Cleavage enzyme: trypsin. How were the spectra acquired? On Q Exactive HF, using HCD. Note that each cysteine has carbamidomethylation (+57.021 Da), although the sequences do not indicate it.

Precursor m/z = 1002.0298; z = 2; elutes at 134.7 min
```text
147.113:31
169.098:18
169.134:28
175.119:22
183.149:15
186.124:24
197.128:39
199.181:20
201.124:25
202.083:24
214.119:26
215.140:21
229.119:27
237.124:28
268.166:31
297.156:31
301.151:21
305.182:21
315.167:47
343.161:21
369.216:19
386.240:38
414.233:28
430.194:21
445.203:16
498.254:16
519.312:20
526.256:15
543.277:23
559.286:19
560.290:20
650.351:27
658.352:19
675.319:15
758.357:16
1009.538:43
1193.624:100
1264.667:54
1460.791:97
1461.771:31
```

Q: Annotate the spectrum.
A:
mz,ion
147.113,y1 +K
305.182,y3 +TG
519.312,y5 +TI
650.351,y6 +M
1009.538,y9 +PYV
1193.624,y11 +PS
1264.667,y12 +A
1460.791,y14 +PV
201.124,b2 +LS
315.167,b3 +N
414.233,b4 +V
543.277,b5 +E
186.124,y2-H2O
297.156,b3-H2O
526.256,b5-NH3
386.240,a4
169.098,internal-AP
169.134,internal-PV-CO
197.128,internal-PV
202.083,internal-SN
214.119,internal-NV
215.140,internal-TI
229.119,internal-VE
268.166,internal-PVA
301.151,internal-SNV
343.161,internal-NVE
430.194,internal-SNVE
675.319,internal-PSPYVM

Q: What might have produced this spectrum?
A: LSNVEPVAPSPYVMTITGK
Est. probability: 99%

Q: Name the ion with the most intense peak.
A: Peak m/z 1193.624 -> y11: the last 11 residues (PSPYVMTITGK), charge 1+.

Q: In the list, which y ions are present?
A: y1, y3, y5, y6, y9, y11, y12 and y14.

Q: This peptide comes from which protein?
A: CCHC-type domain-containing protein (egc-2, Q18244, Caenorhabditis elegans), residues 288 to 306.